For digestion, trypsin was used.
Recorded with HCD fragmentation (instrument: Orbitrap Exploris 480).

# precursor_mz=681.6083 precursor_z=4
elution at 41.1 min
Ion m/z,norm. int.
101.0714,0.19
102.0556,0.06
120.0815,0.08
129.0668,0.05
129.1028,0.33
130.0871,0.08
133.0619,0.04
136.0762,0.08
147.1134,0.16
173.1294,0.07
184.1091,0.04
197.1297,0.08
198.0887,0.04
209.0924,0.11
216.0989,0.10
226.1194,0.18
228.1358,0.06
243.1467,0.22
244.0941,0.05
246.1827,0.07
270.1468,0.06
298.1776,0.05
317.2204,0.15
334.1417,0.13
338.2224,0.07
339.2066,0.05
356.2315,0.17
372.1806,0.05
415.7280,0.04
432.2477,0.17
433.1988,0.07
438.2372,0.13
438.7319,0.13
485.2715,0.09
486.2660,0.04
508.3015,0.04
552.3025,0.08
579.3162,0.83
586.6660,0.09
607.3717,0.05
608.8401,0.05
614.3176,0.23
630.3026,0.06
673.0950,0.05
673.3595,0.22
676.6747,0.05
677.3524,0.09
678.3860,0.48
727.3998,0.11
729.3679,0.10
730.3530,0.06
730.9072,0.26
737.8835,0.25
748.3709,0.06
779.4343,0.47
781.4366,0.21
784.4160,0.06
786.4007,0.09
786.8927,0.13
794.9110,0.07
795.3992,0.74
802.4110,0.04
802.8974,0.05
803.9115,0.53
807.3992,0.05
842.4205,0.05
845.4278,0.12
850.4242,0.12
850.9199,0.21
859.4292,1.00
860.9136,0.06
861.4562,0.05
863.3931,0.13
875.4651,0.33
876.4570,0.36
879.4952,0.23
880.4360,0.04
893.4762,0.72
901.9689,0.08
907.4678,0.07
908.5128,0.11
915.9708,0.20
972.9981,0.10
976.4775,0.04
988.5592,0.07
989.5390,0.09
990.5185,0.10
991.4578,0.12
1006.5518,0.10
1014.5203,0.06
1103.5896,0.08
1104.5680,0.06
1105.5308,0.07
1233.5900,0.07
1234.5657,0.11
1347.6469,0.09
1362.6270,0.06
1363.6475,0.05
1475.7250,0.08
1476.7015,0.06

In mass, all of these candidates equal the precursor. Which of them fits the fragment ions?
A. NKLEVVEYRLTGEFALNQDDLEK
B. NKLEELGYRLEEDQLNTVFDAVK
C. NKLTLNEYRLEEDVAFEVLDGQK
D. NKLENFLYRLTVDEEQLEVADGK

B fits best. b and y ions matched to peaks: 5 for A, 22 for B, 4 for C and 6 for D.

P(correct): 0.99
Explained peaks: {"y1 +K": 147.1134, "y2 +V": 246.1827, "y3 +A": 317.2204, "y4 +D": 432.2477, "y5 +F": 579.3162, "y6 +V": 678.3860, "y7 +T": 779.4343, "y8 +N": 893.4762, "b2 +NK": 243.1467, "b3 +L": 356.2315, "b4 +E": 485.2715, "b5 +E": 614.3176, "b6 +L": 727.3998, "b9 +GYR": 1103.5896, "b9(2+)": 552.3025, "b10(2+) +L": 608.8401, "b11(2+) +E": 673.3595, "b12(2+) +E": 737.8835, "b13(2+) +D": 795.3992, "b14(2+) +Q": 859.4292, "b15(2+) +L": 915.9708, "b16(2+) +N": 972.9981, "y1-H2O": 129.1028, "y1-NH3": 130.0871, "y8-H2O": 875.4651, "y8-NH3": 876.4570, "y8-H2O(2+)": 438.2372, "y8-NH3(2+)": 438.7319, "y9-H2O": 988.5592, "y9-NH3": 989.5390, "b2-NH3": 226.1194, "b3-H2O": 338.2224, "b3-NH3": 339.2066, "b12-NH3(2+)": 729.3679, "b13-H2O(2+)": 786.4007, "b13-NH3(2+)": 786.8927, "b14-H2O(2+)": 850.4242, "b14-NH3(2+)": 850.9199, "b17-H2O(2+)": 1014.5203, "precursor-NH3(4+)": 677.3524, "int NT-H2O": 198.0887, "int NT": 216.0989, "int LN": 228.1358, "int DQ": 244.0941, "int FDA": 334.1417, "int LEE": 372.1806, "immonium Q": 101.0714, "immonium E": 102.0556, "immonium F": 120.0815, "immonium Y": 136.0762}